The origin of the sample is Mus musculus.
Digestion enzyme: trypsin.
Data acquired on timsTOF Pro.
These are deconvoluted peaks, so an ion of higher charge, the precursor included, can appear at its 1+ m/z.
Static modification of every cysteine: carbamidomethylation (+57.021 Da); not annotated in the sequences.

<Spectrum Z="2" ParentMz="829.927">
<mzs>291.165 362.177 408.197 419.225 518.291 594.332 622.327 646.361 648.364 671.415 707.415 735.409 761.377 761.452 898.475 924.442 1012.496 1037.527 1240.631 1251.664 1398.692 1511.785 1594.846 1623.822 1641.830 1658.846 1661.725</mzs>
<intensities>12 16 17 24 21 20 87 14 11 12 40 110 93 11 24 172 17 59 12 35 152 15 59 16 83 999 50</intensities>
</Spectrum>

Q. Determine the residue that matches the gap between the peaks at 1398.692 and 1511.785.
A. Peak-to-peak difference 113.093; matches leucine or isoleucine (L/I), residue mass 113.084.

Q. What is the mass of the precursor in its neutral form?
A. It is 1657.839 Da, since (m/z − 1.00728) × 2 gives that value.

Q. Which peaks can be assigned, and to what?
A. 1658.846 -> precursor; 924.442 -> y8; 1398.692 -> y11; 735.409 -> b5; 761.377 -> y7; 622.327 -> b4; 1037.527 -> y9; 707.415 -> a5; 1251.664 -> y10; 898.475 -> b6; 419.225 -> y4; 518.291 -> y5; 594.332 -> a4; 408.197 -> b3; 1511.785 -> y12; 646.361 -> y6; 671.415 -> b5-CH4SO; 1240.631 -> b9; 291.165 -> y3

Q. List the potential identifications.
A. FLM[Oxidation]K[hydroxyisobutyryl]IYDQVQSGK (0.90)